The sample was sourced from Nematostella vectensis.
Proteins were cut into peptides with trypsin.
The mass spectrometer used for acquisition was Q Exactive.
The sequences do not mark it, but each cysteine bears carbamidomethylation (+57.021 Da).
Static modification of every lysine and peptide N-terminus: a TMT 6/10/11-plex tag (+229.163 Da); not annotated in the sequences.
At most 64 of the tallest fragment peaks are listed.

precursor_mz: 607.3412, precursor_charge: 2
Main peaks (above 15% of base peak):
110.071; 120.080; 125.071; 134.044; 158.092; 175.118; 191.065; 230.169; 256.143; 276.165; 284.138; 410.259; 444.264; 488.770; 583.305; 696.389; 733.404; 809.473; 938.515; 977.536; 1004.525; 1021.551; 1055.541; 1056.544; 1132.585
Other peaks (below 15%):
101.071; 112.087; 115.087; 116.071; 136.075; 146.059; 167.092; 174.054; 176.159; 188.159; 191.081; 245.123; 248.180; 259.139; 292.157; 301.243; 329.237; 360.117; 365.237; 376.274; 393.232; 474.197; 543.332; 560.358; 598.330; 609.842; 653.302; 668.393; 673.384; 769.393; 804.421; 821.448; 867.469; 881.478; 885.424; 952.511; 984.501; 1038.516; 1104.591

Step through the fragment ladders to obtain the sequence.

Precursor at m/z 607.3412 and 2+, hence neutral mass 1212.668 Da.

From a start of water plus a proton (19.018), the y ions read from the C-terminal end:
y1 175.118: +156.100 = R
y2 276.165: +101.047 = T
y(n) 821.448: +545.283 = a gap that this step does not resolve
Delta mass, final y ion to intact peptide (MH+): 392.23 = Y with the terminal +229.16

For the b series, read from the N-terminus and start from a proton (1.007):
b1 393.232: +392.225 = Y with the terminal +229.16
b2 583.305: +190.073 = W(+3.99)
b3 696.389: +113.084 = L/I
b4 809.473: +113.084 = L/I
b5 938.515: +129.042 = E
From the final b ion to the full peptide (MH+, water subtracted): 257.15 = a gap (could be R + T, in either order)

The match is YW[+3.9949]LIETR (calculated mass 1212.671 Da). The masses do not tell L from I, so that choice is not read from the ladders.

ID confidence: 90%
Annotation: 112.087 imm R-17 | 136.075 imm Y | 158.092 y1-17 | 175.118 y1 | 230.169 whole tag | 259.139 y2-17 | 276.165 y2 | 365.237 a1 | 393.232 b1 | 583.305 b2 | 598.330 precursor-18^2 | 668.393 a3 | 696.389 b3 | 804.421 y6-17 | 809.473 b4 | 821.448 y6 | 938.515 b5 | 1021.551 b6-18